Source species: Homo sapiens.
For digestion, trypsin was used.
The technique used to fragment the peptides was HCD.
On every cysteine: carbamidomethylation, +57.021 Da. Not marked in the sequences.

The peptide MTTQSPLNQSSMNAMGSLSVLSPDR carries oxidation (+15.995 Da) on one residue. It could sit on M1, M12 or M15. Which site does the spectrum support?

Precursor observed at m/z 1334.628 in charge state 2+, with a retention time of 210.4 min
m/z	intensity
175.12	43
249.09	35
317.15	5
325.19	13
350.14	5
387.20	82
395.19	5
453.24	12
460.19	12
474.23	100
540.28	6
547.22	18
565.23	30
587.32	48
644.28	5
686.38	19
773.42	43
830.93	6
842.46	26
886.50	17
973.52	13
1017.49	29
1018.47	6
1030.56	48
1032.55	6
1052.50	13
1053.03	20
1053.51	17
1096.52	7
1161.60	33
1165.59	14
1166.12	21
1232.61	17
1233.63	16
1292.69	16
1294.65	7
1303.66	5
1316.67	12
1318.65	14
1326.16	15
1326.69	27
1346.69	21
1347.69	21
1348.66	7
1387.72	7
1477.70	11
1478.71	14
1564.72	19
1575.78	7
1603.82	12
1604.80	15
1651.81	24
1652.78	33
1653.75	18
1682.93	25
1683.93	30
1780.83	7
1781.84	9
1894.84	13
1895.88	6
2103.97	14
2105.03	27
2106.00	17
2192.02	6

Position of the modification: M1. Written out: M[Oxidation]TTQSPLNQSSMNAMGSLSVLSPDR. ion(s): b2 at 249.09, b5 at 565.23 and y20 2+ at 1052.50 | fits: M1 | does not fit: M12. There is a fit between b2 at 249.09, b5 at 565.23 and y11 at 1161.60 and M1, and none between b2 at 249.09, b5 at 565.23 and y11 at 1161.60 and M15.

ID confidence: 99%
Matched peaks:
y4: 474.23
y3: 387.20
y5: 587.32
y10: 1030.56
y7: 773.42
y1: 175.12
b2: 249.09
y11: 1161.60
b5: 565.23
y13 M+1: 1347.69
y13: 1346.69
y6: 686.38
b5-H2O: 547.22
y8: 886.50
y9: 973.52
y20 2+: 1052.50
internal PLN: 325.19
internal PLNQ: 453.24
b4-H2O: 460.19
internal PLNQS: 540.28
b3: 350.14
b6-H2O: 644.28
internal TQS: 317.15